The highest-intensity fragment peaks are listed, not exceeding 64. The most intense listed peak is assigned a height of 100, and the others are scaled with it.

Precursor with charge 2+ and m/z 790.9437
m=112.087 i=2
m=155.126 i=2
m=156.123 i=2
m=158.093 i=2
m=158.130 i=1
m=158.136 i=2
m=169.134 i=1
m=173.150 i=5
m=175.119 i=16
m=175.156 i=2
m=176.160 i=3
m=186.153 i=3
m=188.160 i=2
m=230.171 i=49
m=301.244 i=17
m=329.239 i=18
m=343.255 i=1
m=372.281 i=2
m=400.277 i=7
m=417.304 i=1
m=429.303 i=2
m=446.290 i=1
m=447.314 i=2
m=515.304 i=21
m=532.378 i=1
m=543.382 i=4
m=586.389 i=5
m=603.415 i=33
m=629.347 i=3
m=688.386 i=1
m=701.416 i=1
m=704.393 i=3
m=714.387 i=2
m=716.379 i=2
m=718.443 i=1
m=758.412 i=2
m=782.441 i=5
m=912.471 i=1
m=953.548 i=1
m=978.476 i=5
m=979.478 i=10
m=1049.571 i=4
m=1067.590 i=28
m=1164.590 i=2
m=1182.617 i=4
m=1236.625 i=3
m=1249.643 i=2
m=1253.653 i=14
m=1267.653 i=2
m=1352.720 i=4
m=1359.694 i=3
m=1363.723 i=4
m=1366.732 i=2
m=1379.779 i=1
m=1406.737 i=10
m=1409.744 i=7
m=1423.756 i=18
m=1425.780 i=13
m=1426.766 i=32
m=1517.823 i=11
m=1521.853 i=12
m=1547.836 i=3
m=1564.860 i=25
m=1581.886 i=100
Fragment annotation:
- 175.119: y(1)
- 532.378: y(2)
- 603.415: y(3)
- 718.443: y(4)
- 329.239: b(1)
- 400.277: b(2)
- 515.304: b(3)
- 629.347: b(4)
- 716.379: b(5)
- 978.476: b(7)
- 158.093: y(1)-NH3
- 586.389: y(3)-NH3
- 701.416: y(4)-NH3
- 1164.590: y(8)-NH3
- 301.244: a(1)
- 372.281: a(2)
- 688.386: a(5)
- 112.087: R-NH3 immonium
- 230.171: whole tag
Assignment: [TMT6plex]-VADNSFDAK[TMT6plex]R, probability 99%
Molecular formula: C63[13C]8H115N17[15N]2O21; Mass error: +0.3 ppm; Share of listed intensity explained: 35%; Bonds covered: 9 of 9; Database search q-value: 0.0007; Protein match: Nucleolar and coiled-body phosphoprotein 1 (NOLC1, Q14978); Neutral mass: 1579.873 Da

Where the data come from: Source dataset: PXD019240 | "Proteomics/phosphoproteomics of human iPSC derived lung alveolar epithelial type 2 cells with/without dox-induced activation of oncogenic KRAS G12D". Organism: Homo sapiens. Human iPSC-derived alveolar epithelial type 2 cells (iAEC2s) engineered with a doxycycline-inducible oncogenic KRAS G12D cassette were used to model the earliest events of lung adenocarcinoma initiation. Dox-exposed and vehicle-exposed cells were compared by TMT-labelled deep proteomics and phosphoproteomics; all eight samples were pooled in one TMT set, so every run holds both conditions. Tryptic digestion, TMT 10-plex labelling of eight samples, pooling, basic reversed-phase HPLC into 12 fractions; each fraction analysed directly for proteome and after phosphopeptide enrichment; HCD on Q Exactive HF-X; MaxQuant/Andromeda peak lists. Digestion protease: trypsin. The peptides were measured on Q Exactive HF-X. Peaks come from MaxQuant's processed lists, in which most multiply charged fragments are given as 1+.